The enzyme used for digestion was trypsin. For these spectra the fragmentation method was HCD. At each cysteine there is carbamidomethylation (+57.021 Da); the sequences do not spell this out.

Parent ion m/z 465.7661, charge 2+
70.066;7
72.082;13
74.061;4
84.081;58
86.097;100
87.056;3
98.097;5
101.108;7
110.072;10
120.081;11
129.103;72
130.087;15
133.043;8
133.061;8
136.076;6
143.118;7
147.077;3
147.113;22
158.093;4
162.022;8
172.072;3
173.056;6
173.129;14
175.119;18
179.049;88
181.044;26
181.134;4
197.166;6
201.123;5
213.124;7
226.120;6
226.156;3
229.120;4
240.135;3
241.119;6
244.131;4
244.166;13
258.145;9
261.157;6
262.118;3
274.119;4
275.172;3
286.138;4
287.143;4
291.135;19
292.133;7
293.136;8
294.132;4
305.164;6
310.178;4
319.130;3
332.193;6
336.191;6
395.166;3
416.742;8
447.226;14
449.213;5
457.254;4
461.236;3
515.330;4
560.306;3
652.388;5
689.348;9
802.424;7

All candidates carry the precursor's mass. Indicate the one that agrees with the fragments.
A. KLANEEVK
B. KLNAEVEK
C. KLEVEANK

C, peptide KLEVEANK.

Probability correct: 0.99
Peak identities: 147.113 y1 | 261.157 y2 | 332.193 y3 | 461.236 y4 | 560.306 y5 | 689.348 y6 | 802.424 y7 | 129.103 y1-H2O | 130.087 y1-NH3 | 244.131 y2-NH3 | 101.108 a1 | 457.254 p-NH3^2+ | 72.082 imm. V | 84.081 imm. K-NH3 | 86.097 imm. L/I | 87.056 imm. N